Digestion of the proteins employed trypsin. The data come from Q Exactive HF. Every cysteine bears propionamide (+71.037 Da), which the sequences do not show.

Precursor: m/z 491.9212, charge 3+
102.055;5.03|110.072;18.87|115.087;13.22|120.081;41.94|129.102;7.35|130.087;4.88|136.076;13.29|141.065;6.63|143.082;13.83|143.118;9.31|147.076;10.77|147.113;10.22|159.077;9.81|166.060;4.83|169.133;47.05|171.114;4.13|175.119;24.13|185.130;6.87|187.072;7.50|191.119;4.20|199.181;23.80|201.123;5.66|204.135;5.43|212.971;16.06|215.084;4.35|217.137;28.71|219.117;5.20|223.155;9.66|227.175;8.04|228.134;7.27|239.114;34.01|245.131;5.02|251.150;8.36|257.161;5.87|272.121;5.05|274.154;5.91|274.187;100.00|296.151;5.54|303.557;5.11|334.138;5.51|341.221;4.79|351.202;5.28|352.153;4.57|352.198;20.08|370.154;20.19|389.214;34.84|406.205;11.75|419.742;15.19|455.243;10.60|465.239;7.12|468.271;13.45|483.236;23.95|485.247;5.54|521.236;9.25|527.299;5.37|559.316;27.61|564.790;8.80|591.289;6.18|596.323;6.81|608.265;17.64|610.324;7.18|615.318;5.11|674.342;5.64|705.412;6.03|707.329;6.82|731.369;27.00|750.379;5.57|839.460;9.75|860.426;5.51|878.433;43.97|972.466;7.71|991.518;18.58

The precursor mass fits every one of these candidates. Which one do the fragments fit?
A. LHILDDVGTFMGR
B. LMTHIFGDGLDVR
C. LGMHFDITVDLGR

(B)

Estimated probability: 99%
Assigned peaks:
175.119  y1 +R
274.187  y2 +V
389.214  y3 +D
559.316  y5 +GL
674.342  y6 +D
731.369  y7 +G
878.433  y8 +F
991.518  y9 +I
564.790  y10(2+) +H
615.318  y11(2+) +T
245.131  b2 +LM
483.236  b4 +TH
596.323  b5 +I
972.466  b9
257.161  y2-NH3
860.426  y8-H2O
217.137  a2
455.243  a4
143.118  internal-GL-CO
171.114  internal-GL
223.155  internal-HI-CO
239.114  internal-TH
251.150  internal-HI
352.198  internal-THI
370.154  internal-MTH
110.072  Imm-H
120.081  Imm-F